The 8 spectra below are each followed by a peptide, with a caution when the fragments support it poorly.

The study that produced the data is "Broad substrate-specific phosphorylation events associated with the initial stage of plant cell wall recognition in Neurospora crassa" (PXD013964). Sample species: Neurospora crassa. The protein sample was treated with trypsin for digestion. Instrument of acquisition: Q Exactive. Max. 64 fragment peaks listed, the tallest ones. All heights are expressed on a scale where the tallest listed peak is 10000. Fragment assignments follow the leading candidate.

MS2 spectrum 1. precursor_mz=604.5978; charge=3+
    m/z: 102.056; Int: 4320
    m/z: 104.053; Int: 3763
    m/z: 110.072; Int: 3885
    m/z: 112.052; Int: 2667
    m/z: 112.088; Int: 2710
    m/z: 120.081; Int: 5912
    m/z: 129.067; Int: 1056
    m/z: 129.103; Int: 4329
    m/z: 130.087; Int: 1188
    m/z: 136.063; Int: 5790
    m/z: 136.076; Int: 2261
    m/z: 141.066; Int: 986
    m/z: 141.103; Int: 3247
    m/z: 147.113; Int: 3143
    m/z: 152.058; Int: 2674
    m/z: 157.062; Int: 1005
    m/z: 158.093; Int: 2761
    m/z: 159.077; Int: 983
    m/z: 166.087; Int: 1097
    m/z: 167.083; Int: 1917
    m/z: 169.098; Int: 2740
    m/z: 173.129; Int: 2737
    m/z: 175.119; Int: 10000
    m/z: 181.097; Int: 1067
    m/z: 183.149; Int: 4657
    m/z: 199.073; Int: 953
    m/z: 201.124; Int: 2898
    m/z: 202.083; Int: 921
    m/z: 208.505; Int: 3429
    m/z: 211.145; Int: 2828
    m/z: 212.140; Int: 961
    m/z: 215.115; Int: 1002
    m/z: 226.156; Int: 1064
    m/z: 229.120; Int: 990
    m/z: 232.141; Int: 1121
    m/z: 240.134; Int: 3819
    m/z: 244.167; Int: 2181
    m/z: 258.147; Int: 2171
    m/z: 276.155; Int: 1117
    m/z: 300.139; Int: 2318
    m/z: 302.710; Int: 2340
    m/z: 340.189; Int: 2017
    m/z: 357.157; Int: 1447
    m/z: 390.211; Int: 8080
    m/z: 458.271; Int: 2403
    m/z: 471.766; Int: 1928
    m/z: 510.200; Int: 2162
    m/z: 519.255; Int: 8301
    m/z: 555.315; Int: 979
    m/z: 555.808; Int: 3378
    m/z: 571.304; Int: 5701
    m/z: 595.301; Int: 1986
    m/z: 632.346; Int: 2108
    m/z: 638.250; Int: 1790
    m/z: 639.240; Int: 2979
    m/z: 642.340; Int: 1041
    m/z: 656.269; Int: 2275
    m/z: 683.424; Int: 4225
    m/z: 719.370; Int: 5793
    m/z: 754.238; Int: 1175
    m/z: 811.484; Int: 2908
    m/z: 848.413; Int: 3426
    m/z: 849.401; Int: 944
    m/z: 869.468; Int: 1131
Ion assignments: 175.119 [y1] | 232.141 [y2] | 390.211 [y4] | 519.255 [y5] | 719.370 [y7] | 848.413 [y8] | 754.238 [b7] | 215.115 [y2-17] | 656.269 [b7-98] | 158.093 [a2] | 340.189 [int. EPL] | 102.056 [imm E] | 112.088 [imm R-17]
Rank 1: QGS[+79.9663]GSQEPLESIEGTGR, 55%; QGSGS[+79.9663]QEPLESIEGTGR, 45%
Organism: Neurospora crassa
Measured neutral mass: 1810.772 Da

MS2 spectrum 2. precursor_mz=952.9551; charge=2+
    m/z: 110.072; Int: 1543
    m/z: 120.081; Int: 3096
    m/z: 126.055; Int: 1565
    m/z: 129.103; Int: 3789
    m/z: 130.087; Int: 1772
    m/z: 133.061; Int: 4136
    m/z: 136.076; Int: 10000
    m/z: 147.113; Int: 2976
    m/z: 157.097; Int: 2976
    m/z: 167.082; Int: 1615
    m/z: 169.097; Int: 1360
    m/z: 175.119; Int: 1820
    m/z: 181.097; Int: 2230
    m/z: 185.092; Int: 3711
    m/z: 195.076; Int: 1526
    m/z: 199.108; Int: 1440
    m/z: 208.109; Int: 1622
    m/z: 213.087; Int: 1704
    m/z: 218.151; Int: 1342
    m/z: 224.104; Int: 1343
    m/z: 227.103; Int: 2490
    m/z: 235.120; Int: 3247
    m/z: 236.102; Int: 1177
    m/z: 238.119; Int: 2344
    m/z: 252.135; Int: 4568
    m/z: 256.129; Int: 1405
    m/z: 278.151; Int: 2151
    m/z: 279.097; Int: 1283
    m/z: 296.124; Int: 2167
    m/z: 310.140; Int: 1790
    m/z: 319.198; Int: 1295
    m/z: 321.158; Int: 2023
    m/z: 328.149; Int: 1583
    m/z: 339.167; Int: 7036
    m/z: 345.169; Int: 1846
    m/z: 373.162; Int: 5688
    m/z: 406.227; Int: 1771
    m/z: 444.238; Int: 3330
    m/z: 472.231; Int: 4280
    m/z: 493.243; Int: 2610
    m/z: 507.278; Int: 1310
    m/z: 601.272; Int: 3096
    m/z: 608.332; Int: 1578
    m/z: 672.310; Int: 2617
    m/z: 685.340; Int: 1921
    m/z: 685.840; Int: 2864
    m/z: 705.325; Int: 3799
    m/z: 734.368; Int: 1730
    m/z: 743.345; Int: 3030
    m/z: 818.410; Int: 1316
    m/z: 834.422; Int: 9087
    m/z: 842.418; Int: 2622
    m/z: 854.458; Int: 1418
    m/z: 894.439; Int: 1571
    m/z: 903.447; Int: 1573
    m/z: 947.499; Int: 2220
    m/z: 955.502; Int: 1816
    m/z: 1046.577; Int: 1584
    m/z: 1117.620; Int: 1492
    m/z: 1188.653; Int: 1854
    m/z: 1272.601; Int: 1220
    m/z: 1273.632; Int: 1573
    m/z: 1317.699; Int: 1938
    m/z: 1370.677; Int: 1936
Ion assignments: 147.113 [y1] | 218.151 [y2] | 319.198 [y3] | 406.227 [y4] | 507.278 [y5] | 608.332 [y6] | 834.422 [y8] | 947.499 [y9] | 1046.577 [y10] | 1117.620 [y11] | 1188.653 [y12] | 1317.699 [y13] | 129.103 [y1-18] | 130.087 [y1-17] | 110.072 [imm H]
Rank 1: S[+79.9663]SPHVEAAVIPETTSTAK, 90%; SS[+79.9663]PHVEAAVIPETTSTAK, 5%
Intensity explained: 22%
Cleavages seen: 12 of 17
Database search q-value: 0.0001
Organism: Neurospora crassa
Measured neutral mass: 1903.896 Da

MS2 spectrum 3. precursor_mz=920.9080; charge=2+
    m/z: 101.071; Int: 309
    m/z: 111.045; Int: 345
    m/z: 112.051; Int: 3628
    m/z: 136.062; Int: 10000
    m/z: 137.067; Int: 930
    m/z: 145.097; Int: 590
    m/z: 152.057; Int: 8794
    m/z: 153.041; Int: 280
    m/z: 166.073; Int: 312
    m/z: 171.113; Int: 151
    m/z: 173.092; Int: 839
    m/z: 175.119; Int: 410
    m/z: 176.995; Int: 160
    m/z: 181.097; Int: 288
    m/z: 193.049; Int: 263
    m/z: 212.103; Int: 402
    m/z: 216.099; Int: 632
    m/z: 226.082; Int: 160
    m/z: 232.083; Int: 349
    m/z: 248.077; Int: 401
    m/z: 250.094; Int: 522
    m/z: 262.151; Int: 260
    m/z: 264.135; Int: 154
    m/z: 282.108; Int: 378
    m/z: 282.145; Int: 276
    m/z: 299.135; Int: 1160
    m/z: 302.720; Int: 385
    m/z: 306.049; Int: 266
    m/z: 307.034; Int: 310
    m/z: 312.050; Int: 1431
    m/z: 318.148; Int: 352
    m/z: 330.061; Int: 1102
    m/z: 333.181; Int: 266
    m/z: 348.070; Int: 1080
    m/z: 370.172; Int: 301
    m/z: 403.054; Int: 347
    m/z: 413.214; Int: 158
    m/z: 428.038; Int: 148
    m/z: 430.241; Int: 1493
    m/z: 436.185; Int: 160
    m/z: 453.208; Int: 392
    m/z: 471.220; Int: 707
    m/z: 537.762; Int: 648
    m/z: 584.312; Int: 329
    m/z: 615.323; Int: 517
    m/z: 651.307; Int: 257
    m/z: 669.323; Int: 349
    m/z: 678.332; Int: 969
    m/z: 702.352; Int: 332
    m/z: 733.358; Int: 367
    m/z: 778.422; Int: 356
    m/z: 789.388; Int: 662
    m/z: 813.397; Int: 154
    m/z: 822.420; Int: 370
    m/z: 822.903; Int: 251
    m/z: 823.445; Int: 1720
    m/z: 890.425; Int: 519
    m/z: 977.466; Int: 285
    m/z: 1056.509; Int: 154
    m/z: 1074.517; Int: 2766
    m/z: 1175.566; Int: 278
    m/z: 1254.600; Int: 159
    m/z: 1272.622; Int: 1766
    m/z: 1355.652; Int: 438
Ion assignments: 175.119 [y1] | 262.151 [y2] | 430.241 [y4] | 615.323 [y7] | 702.352 [y8] | 789.388 [y9] | 890.425 [y10] | 977.466 [y11] | 1074.517 [y12] | 537.762 [y12^2] | 1175.566 [y13] | 1272.622 [y14] | 173.092 [b2] | 413.214 [y4-17] | 1056.509 [y12-18] | 1254.600 [y14-18] | 1355.652 [y15-98] | 678.332 [y15-98^2] | 370.172 [b4-18] | 471.220 [b5-98] | 669.323 [b7-98] | 145.097 [a2] | 101.071 [imm Q]
Rank 1: TASQT[+79.9663]PTPSTSSGGAPASR, 99%
Intensity explained: 27%
Cleavages seen: 12 of 18
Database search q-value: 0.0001
Organism: Neurospora crassa
Measured neutral mass: 1839.801 Da

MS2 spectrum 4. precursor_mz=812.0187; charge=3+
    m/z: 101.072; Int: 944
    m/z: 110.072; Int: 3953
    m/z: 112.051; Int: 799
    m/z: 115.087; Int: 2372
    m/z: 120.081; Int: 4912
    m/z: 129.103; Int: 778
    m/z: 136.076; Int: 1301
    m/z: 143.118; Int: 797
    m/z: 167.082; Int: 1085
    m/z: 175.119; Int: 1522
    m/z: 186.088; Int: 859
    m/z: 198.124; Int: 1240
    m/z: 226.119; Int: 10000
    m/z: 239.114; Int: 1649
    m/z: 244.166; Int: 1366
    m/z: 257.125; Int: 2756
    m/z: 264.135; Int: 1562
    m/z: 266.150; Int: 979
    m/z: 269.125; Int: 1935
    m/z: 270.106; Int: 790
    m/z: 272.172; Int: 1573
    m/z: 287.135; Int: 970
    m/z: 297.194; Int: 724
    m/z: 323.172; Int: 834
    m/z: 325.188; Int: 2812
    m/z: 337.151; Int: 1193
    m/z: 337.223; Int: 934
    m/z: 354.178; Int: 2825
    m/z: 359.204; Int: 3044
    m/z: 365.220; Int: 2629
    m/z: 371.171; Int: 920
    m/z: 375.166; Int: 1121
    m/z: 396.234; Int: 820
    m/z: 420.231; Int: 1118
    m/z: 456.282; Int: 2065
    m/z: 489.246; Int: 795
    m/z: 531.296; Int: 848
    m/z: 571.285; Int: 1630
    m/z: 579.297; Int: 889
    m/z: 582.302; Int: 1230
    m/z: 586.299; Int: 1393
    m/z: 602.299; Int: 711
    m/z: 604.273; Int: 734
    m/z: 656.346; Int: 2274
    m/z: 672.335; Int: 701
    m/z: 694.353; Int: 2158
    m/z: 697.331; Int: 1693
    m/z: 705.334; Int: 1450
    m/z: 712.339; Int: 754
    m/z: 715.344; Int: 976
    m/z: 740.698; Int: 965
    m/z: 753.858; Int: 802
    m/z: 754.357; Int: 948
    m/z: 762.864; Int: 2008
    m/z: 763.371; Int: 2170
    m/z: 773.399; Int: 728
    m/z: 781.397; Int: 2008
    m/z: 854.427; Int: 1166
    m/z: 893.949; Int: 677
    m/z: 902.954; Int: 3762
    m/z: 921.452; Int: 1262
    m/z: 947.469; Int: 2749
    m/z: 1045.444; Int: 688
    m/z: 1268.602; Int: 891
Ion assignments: 175.119 [y1] | 272.172 [y2] | 359.204 [y3] | 571.285 [y5] | 672.335 [y6] | 186.088 [b2] | 287.135 [b3] | 269.125 [b3-18] | 270.106 [b3-17] | 101.072 [a1] | 120.081 [imm F]
Rank 1: QGTFPGNLSRT[+79.9663]PSST[+79.9663]ATPDSPR, 15%; QGTFPGNLSRT[+79.9663]PSS[+79.9663]TATPDSPR, 15%; QGTFPGNLSRTPSS[+79.9663]T[+79.9663]ATPDSPR, 10%; QGTFPGNLSRT[+79.9663]PS[+79.9663]STATPDSPR, 10%
Measured neutral mass: 2433.034 Da

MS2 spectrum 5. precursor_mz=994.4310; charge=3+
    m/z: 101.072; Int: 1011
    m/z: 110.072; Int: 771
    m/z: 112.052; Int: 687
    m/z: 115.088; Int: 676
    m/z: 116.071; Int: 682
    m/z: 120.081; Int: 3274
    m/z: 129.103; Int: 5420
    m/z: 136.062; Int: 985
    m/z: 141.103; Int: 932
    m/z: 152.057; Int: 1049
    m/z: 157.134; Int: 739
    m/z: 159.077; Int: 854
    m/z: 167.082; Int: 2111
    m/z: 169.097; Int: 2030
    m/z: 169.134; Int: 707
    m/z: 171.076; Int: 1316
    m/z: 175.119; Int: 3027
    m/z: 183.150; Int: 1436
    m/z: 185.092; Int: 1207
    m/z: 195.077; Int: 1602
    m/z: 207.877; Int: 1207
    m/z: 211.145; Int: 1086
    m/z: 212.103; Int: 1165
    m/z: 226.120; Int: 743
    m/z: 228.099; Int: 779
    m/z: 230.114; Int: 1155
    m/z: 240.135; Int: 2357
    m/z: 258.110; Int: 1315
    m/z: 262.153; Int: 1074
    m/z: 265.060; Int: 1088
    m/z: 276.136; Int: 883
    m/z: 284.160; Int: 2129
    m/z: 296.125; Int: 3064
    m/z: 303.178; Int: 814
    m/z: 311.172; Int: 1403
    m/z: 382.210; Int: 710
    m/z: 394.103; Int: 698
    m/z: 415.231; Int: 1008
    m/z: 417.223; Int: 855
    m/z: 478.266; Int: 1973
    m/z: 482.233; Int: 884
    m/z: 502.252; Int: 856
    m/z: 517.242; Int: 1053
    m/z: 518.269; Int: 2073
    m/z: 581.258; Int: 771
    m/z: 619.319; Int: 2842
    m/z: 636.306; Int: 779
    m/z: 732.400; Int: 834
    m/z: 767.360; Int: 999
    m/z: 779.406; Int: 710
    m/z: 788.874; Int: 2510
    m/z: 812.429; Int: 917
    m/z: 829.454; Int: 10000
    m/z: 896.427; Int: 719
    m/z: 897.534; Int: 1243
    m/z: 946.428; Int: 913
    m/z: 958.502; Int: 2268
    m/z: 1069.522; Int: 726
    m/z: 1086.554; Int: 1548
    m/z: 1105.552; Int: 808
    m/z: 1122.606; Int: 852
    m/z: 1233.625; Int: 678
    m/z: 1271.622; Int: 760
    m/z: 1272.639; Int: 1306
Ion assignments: -
Rank 1: none found
Measured neutral mass: 2980.271 Da

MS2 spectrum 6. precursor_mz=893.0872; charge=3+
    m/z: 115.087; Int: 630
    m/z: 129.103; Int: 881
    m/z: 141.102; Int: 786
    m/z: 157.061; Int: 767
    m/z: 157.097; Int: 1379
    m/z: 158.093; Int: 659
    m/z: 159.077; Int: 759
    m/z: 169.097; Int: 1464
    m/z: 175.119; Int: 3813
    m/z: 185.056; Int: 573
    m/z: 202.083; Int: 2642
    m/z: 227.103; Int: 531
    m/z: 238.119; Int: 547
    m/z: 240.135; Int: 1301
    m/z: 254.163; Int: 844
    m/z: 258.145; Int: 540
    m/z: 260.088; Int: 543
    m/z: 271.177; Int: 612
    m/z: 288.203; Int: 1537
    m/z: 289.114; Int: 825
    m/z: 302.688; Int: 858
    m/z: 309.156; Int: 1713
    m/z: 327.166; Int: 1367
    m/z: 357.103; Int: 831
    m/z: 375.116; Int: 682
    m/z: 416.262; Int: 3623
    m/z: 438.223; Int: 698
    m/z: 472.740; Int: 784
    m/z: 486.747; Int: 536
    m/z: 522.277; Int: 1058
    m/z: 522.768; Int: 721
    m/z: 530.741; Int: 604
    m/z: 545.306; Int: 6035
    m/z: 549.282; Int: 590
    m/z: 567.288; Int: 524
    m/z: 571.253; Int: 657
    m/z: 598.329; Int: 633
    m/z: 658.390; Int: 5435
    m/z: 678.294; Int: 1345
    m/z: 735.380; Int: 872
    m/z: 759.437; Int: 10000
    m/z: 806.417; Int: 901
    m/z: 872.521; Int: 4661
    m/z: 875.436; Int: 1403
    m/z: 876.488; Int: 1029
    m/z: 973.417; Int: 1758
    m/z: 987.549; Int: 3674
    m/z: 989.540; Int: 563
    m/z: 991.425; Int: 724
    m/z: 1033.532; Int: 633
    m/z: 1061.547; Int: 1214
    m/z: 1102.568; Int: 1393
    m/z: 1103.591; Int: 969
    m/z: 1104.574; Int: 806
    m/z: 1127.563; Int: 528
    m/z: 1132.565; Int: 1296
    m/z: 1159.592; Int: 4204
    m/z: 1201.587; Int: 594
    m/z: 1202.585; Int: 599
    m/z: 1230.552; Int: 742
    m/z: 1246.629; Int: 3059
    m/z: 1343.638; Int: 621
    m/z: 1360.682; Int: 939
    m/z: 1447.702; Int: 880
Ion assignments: 175.119 [y1] | 288.203 [y2] | 416.262 [y3] | 545.306 [y4] | 658.390 [y5] | 759.437 [y6] | 872.521 [y7] | 987.549 [y8] | 1102.568 [y9] | 1159.592 [y10] | 1246.629 [y11] | 1360.682 [y12] | 1447.702 [y13] | 157.097 [b2] | 258.145 [b3] | 678.294 [b6] | 991.425 [b9] | 1230.552 [b12] | 158.093 [y1-17] | 271.177 [y2-17] | 1343.638 [y12-17] | 240.135 [b3-18] | 327.166 [b4-98] | 806.417 [b8-98] | 973.417 [b9-18] | 1061.547 [b11-98] | 571.253 [b11-18^2] | 1132.565 [b12-98] | 129.103 [a2] | 141.102 [int. PA-28] | 159.077 [int. GT] | 169.097 [int. PA] | 202.083 [int. SN] | 227.103 [int. PE] | 254.163 [int. PR] | 260.088 [int. SGD] | 289.114 [int. SNS] | 375.116 [int. SGDD] | 567.288 [int. PRPES]
Rank 1: VGTS[+79.9663]PRPESPAASNSGDDLTIEQLR, 95%
Intensity explained: 79%
Cleavages seen: 17 of 24
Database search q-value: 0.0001
Organism: Neurospora crassa
Measured neutral mass: 2676.240 Da

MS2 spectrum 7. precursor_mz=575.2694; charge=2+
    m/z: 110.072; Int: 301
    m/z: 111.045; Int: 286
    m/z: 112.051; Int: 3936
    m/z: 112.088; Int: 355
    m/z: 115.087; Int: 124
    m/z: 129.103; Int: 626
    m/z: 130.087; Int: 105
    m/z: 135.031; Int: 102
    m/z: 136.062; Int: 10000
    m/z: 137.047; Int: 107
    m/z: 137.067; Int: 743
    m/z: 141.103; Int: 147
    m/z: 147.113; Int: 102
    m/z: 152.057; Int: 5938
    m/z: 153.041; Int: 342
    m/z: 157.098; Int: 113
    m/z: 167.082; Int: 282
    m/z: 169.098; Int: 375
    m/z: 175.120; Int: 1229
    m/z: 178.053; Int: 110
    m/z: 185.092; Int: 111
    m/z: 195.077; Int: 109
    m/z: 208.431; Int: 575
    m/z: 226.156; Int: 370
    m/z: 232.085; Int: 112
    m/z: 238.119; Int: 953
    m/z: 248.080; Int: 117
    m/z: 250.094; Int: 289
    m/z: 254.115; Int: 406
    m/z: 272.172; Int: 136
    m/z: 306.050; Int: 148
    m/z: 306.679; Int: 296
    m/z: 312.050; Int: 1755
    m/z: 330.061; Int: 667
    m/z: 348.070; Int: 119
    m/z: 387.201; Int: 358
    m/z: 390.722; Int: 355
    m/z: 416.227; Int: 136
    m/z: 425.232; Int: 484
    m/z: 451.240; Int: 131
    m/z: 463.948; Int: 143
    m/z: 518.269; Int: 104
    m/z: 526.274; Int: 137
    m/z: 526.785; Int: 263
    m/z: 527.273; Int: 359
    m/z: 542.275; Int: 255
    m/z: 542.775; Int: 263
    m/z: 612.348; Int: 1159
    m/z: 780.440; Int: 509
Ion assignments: 175.120 [y1] | 387.201 [y3] | 612.348 [y5] | 306.679 [y5^2] | 780.440 [y7] | 390.722 [y7^2] | 425.232 [y8-18^2] | 185.092 [b2-98] | 112.088 [imm R-17]
Rank 1: T[+79.9663]TSPAPKPDR, 45%; TTS[+79.9663]PAPKPDR, 25%; TT[+79.9663]SPAPKPDR, 20%
Organism: Neurospora crassa
Measured neutral mass: 1148.524 Da

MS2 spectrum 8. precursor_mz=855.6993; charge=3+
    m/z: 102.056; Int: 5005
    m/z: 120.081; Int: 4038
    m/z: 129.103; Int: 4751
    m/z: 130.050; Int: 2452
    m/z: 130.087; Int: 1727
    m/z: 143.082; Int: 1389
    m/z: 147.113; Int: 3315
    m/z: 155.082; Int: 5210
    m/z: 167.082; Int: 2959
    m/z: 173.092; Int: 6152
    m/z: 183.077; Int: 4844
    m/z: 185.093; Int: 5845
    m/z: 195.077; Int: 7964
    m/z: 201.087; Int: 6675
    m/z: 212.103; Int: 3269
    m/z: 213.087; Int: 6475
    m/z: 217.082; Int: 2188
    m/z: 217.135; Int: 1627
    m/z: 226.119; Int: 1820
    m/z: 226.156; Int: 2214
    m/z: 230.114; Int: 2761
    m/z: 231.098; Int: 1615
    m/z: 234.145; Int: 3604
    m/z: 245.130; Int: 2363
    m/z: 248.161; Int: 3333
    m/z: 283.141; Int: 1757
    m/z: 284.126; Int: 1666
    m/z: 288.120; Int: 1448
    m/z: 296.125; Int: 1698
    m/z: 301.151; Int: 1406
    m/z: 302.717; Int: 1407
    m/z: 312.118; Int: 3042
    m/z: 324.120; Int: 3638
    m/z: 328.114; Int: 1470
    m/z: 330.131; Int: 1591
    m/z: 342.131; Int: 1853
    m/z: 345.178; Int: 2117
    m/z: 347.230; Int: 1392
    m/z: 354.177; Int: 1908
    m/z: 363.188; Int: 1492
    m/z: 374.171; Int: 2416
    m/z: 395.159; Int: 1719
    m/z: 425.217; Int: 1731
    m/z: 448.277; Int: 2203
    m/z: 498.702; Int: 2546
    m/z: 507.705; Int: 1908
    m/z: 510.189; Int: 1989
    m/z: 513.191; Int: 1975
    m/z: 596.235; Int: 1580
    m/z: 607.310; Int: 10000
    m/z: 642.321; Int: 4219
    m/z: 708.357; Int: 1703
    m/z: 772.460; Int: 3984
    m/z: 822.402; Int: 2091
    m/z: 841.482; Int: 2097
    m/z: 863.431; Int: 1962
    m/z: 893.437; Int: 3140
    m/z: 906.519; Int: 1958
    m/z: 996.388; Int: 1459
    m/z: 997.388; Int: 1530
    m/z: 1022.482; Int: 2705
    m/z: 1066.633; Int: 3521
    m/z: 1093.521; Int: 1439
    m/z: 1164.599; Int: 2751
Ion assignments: 147.113 [y1] | 234.145 [y2] | 363.188 [y3] | 607.310 [y5] | 708.357 [y6] | 822.402 [y7] | 893.437 [y8] | 1022.482 [y9] | 1093.521 [y10] | 130.050 [b1] | 231.098 [b2] | 129.103 [y1-18] | 130.087 [y1-17] | 345.178 [y3-18] | 173.092 [y3-18^2] | 213.087 [b2-18] | 342.131 [b3-18] | 513.191 [b5-18] | 102.056 [a1] | 374.171 [int. PFE] | 120.081 [imm F]
Rank 1: [+42.0106]-STENGTTDTTLAGT[+79.9663]AEANTPFESK, 25%; [+42.0106]-STENGTTDTT[+79.9663]LAGTAEANTPFESK, 15%; [+42.0106]-STENGT[+79.9663]TDTTLAGTAEANTPFESK, 10%; [+42.0106]-ST[+79.9663]ENGTTDTTLAGTAEANTPFESK, 10%
Measured neutral mass: 2564.076 Da